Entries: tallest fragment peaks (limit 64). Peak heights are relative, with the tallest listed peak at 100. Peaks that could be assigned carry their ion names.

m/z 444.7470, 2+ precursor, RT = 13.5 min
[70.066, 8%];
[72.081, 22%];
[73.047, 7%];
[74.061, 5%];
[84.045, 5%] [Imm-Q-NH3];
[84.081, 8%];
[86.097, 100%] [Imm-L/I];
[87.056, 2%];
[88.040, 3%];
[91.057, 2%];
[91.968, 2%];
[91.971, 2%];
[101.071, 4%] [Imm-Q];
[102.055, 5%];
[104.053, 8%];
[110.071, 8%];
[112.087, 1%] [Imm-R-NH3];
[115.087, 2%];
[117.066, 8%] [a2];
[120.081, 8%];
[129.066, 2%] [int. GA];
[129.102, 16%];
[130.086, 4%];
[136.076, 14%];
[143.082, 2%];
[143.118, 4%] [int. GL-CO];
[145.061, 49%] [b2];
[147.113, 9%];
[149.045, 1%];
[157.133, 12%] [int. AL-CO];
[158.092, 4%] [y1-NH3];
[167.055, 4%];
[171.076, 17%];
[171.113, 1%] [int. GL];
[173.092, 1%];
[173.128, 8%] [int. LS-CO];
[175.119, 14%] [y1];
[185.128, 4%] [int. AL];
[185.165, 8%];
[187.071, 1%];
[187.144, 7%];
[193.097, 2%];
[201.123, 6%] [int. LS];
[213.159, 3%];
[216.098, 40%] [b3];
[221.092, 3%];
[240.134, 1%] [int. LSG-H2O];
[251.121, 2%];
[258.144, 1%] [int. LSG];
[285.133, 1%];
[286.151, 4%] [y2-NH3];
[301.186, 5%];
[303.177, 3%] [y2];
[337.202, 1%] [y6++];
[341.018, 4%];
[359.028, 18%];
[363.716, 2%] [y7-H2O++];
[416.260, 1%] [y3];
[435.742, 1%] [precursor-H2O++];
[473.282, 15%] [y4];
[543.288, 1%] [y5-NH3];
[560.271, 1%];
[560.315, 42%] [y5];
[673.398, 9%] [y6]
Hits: {"SGALSGLQR": "90%"}
Modifications: none
Calculated monoisotopic mass: 887.4825 Da
Precursor mass error: -3.4 ppm
Share of listed intensity explained: 62%
Bond coverage: 7 of 8
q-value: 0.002
Measured neutral mass: 887.479 Da
Order taken from the database: S1-G2

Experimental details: The sample was digested using trypsin. Spectra from Q Exactive, fragmentation method HCD.